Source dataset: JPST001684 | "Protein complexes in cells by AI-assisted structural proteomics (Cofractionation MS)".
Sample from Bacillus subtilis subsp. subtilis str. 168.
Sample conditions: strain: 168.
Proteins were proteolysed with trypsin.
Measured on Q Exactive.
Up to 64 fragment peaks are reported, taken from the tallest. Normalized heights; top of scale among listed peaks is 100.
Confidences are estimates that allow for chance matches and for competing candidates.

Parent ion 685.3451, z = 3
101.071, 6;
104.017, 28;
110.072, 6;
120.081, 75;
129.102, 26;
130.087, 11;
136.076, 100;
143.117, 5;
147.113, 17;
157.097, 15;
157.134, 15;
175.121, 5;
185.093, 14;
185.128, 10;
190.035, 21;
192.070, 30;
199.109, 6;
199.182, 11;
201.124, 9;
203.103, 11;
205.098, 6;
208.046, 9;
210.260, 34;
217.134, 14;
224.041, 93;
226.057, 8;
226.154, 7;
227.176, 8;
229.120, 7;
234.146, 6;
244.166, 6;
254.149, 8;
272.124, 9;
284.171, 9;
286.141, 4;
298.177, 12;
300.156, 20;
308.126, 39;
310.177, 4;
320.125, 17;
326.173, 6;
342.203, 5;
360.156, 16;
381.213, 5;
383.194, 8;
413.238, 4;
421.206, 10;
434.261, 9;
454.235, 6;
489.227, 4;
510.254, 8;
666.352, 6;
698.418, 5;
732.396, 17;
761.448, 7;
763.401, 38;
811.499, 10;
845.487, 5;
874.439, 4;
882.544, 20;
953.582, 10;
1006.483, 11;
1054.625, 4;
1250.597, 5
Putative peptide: SGYLLGVNPFDQPGVEAYK
Chance of being right: 99%
PTMs: none | Elemental formula: C95H140N22O29 | Precursor error: -1.1 ppm | Matched intensity: 44% | Bonds covered: 10 of 18 | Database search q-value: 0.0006 | From protein: Glucose-6-phosphate isomerase (pgi, P80860) | Measured neutral mass: 2053.013 Da | Peptide ends: one end was not made by the enzyme | Order not fixed by the main ion series: S1-Y3, L5-N8, P9-F10, D11-Q12, G14-V15
Peak labels:
101.071, 6 <immonium Q>;
104.017, 28 <none>;
110.072, 6 <none>;
120.081, 75 <immonium F>;
129.102, 26 <y_1-18>;
130.087, 11 <y_1-17>;
136.076, 100 <immonium Y>;
143.117, 5 <none>;
147.113, 17 <y_1>;
157.097, 15 <none>;
157.134, 15 <none>;
175.121, 5 <none>;
185.093, 14 <none>;
185.128, 10 <none>;
190.035, 21 <none>;
192.070, 30 <none>;
199.109, 6 <none>;
199.182, 11 <none>;
201.124, 9 <none>;
203.103, 11 <none>;
205.098, 6 <none>;
208.046, 9 <none>;
210.260, 34 <none>;
217.134, 14 <none>;
224.041, 93 <none>;
226.057, 8 <none>;
226.154, 7 <none>;
227.176, 8 <none>;
229.120, 7 <none>;
234.146, 6 <none>;
244.166, 6 <none>;
254.149, 8 <int PGV>;
272.124, 9 <none>;
284.171, 9 <none>;
286.141, 4 <int GVE>;
298.177, 12 <none>;
300.156, 20 <int VEA>;
308.126, 39 <b_3>;
310.177, 4 <y_2>;
320.125, 17 <none>;
326.173, 6 <none>;
342.203, 5 <none>;
360.156, 16 <int PFD>;
381.213, 5 <y_3>;
383.194, 8 <int PGVE>;
413.238, 4 <none>;
421.206, 10 <b_4>;
434.261, 9 <none>;
454.235, 6 <none>;
489.227, 4 <none>;
510.254, 8 <y_4>;
666.352, 6 <y_6>;
698.418, 5 <none>;
732.396, 17 <none>;
761.448, 7 <none>;
763.401, 38 <y_7>;
811.499, 10 <none>;
845.487, 5 <none>;
874.439, 4 <y_8-17>;
882.544, 20 <none>;
953.582, 10 <none>;
1006.483, 11 <y_9>;
1054.625, 4 <none>;
1250.597, 5 <y_11>